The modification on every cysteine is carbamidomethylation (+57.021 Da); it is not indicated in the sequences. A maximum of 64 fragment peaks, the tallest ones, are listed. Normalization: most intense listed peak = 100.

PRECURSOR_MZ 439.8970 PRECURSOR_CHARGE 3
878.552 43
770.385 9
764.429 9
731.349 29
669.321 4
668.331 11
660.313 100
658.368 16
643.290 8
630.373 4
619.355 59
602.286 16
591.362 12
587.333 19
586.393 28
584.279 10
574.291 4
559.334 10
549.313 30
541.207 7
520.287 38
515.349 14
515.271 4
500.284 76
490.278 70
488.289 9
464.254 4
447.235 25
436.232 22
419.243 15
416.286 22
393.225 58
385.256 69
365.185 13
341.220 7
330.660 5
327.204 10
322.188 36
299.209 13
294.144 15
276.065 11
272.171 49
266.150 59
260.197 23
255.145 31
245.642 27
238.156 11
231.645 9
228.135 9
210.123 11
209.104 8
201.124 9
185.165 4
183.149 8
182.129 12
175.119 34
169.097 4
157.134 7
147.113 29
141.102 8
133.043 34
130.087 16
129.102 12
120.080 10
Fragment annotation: 660.313: y5, 500.284: y4, 490.278: b5, 385.256: y3, 266.150: internal APP, 393.225: b4, 272.171: y2, 322.188: b3, 175.119: y1, 133.043: C(cam) immonium, 255.145: y2-NH3, 731.349: y6, 245.642: b5++, 587.333: b6, 658.368: b7, 419.243: internal LHAP, 276.065: internal CD, 559.334: a6, 209.104: internal HA, 643.290: y5-NH3, 141.102: internal AP-CO, 541.207: internal PPACD, 157.134: a2, 330.660: y5++, 169.097: internal AP, 630.373: a7
Candidate peptides:
1. ALHAPPACDLPR	99%
PTMs: only the fixed ones
Molecular formula: C57H92N18O16S
Monoisotopic mass: 1316.6659 Da
Share of listed intensity explained: 57%
Cleavages seen: 9 of 11
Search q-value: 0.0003
Organism: Trichoplusia ni
Neutral mass: 1316.669 Da

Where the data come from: Species listed for the study: Spodoptera frugiperda and Trichoplusia ni. Sample conditions: strain: High Five; material: cells; extract: tryptic peptides, high pH reversed-phase prefractionated; method: MaxQuant Andromeda peak list, HCD FTMS. Digested with trypsin. Where isotope peaks gave a fragment's charge, it was converted to its singly charged m/z.